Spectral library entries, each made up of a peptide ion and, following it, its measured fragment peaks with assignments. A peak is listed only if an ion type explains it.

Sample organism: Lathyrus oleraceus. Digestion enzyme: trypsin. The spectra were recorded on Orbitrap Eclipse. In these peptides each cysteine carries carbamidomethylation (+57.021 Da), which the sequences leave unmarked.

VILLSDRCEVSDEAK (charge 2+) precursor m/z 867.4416
102.0542/59 = immonium E
129.1020/230 = y1-H2O
130.0858/229 = y1-NH3
147.1128/331 = y1
185.1649/629 = a2
200.1396/157 = y2-H2O
213.1599/484 = b2
218.1502/676 = y2
326.2453/371 = b3
329.1836/268 = y3-H2O
347.1937/343 = y3
462.2162/105 = y4
469.2099/98 = y8²⁺
549.2542/418 = y5
593.3264/103 = b10²⁺
648.3170/163 = y6
761.3691/428 = y13²⁺
858.4388/183 = parent-H2O²⁺
1058.5692/118 = a9
1086.5735/474 = b9
1093.5049/224 = y9
1185.6353/456 = b10
1191.5186/130 = y10-NH3
1272.6730/187 = b11
1295.5616/397 = y11
1387.7009/999 = b12
1408.6517/244 = y12
1516.7461/605 = b13
1521.7247/205 = y13
1587.7910/252 = b14
Confidence: almost certain, 99%

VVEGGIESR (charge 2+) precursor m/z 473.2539
84.0443/11 = immonium E-H2O
86.0963/31 = immonium L/I
102.0548/13 = immonium E
158.0925/14 = y1-NH3
171.1493/699 = a2
175.1192/42 = y1
199.1443/178 = b2
201.1236/41 = int VE-CO
229.1189/36 = int VE
245.1248/13 = y2-NH3
262.1516/147 = y2
328.1878/13 = b3
357.1779/10 = int EGGI
373.1836/16 = y3-H2O
374.1682/16 = y3-NH3
391.1948/89 = y3
504.2792/21 = y4
561.3004/67 = y5
618.3219/427 = y6
729.3535/109 = y7-H2O
730.3417/17 = y7-NH3
747.3638/999 = y7
846.4323/111 = y8
Confidence: almost certain, 99%

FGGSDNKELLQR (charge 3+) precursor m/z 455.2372
120.0808/999 = immonium F
158.0925/20 = y1-NH3
175.1193/150 = y1
177.1025/67 = a2
202.0834/22 = int GGS
205.0973/57 = b2
243.1448/21 = int NK
286.1513/38 = y2-NH3
299.0995/28 = int SDN-H2O
303.1785/81 = y2
317.1101/25 = int SDN
393.7465/20 = y6²⁺
399.2374/22 = y3-NH3
416.2623/137 = y3
442.2558/25 = y7-NH3²⁺
450.7682/44 = y7²⁺
508.2823/17 = y8²⁺
529.3467/245 = y4
551.7966/37 = y9²⁺
571.7979/34 = y10-NH3²⁺
580.3077/65 = y10²⁺
599.8129/46 = y11-H2O²⁺
600.3082/91 = y11-NH3²⁺
608.8188/255 = y11²⁺
640.3776/32 = y5-H2O
658.3873/323 = y5
786.4828/82 = y6
883.4996/18 = y7-NH3
900.5270/50 = y7
1015.5501/19 = y8
Confidence: almost certain, 99%

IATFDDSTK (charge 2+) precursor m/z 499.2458
84.0807/120 = immonium K-NH3
86.0963/999 = immonium L/I
120.0808/701 = immonium F
129.1022/158 = y1-H2O
130.0862/82 = y1-NH3
147.1130/125 = y1
157.1336/471 = a2
173.0924/32 = int AT
185.1288/277 = b2
221.1292/143 = int TF-CO
231.1136/35 = int TF-H2O
248.1611/71 = y2
249.1243/46 = int TF
268.1667/36 = b3-H2O
335.1938/175 = y3
364.1522/30 = int TFD
378.1315/30 = int FDD
407.1885/30 = y7²⁺
433.7000/169 = y8-H2O²⁺
450.2219/165 = y4
479.1789/33 = int TFDD
490.2424/71 = parent-H2O²⁺
565.2491/331 = y5
712.3183/335 = y6
795.3564/60 = y7-H2O
813.3660/854 = y7
866.3918/186 = y8-H2O
884.4032/479 = y8
Confidence: almost certain, 99%